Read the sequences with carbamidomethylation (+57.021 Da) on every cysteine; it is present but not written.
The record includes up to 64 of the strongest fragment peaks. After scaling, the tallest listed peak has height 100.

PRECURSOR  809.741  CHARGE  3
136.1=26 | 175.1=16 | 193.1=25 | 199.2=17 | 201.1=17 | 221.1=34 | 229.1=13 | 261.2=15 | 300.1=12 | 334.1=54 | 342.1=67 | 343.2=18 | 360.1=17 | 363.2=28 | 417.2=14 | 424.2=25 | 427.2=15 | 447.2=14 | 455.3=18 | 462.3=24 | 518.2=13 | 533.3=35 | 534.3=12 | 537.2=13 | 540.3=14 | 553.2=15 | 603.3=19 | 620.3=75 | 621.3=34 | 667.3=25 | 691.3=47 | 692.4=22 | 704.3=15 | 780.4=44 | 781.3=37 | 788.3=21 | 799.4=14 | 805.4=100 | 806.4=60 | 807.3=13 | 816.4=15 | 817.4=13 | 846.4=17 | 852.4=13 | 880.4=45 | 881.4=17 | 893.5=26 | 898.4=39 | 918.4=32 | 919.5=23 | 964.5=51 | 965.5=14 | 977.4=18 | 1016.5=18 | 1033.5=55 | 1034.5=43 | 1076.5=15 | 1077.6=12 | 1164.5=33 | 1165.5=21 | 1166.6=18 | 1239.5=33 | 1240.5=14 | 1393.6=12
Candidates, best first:
* GYLITSSELADLMDINASAVTSR 99%
Modifications: none
Molecular formula: C103H171N27O38S
Explained intensity: 57%
Bond coverage: 15 of 22
Peak identities: y1 175.1, y3 363.2, y4 462.3, y5 533.3, y6 620.3, y7 691.3, y8 805.4, y9 918.4, y10 1033.5, y11 1164.5, b2 221.1, b3 334.1, b4 447.2, b9 964.5, b10^2 518.2, y6-NH3 603.3, y8-NH3 788.3, y10-NH3 1016.5, b7-H2O 704.3, a2 193.1, imm. Y 136.1, y5+i 534.3, y6+i 621.3, y7+i 692.4, y8+i 806.4, y9+i 919.5, b9+i 965.5, y10+i 1034.5, y11+i 1165.5

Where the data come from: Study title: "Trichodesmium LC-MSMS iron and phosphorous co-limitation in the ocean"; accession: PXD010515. Sample from Trichodesmium erythraeum IMS101. Experimental condition: strain: IMS101. The proteins underwent trypsin digestion. Spectra from Orbitrap Fusion. The fragment scans are low resolution (about ±0.5 m/z).